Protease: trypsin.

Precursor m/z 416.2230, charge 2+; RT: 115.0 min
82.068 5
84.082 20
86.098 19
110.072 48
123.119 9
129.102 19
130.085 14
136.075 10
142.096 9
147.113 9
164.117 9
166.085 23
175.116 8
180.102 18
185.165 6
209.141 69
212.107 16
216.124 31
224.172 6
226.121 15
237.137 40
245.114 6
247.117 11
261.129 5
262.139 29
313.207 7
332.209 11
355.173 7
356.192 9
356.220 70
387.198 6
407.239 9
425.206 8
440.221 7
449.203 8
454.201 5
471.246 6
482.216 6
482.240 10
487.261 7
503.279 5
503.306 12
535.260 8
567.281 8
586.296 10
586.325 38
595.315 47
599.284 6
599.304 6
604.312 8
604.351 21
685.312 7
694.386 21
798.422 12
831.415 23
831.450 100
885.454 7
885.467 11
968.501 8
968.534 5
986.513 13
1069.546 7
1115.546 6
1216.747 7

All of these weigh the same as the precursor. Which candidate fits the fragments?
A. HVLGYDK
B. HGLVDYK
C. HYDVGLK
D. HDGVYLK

HVLGYDK (A).

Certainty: very strong, 99%
Identified fragments:
mz,ion
84.082,imm. K-NH3
86.098,imm. L/I
110.072,imm. H
129.102,y1-H2O
130.085,y1-NH3
136.075,imm. Y
147.113,y1
209.141,a2
237.137,b2
245.114,y2-NH3
262.139,y2
332.209,b3-H2O
407.239,b4
425.206,y3
449.203,internal LGYD
482.216,y4
595.315,y5
685.312,b6
694.386,y6
831.450,p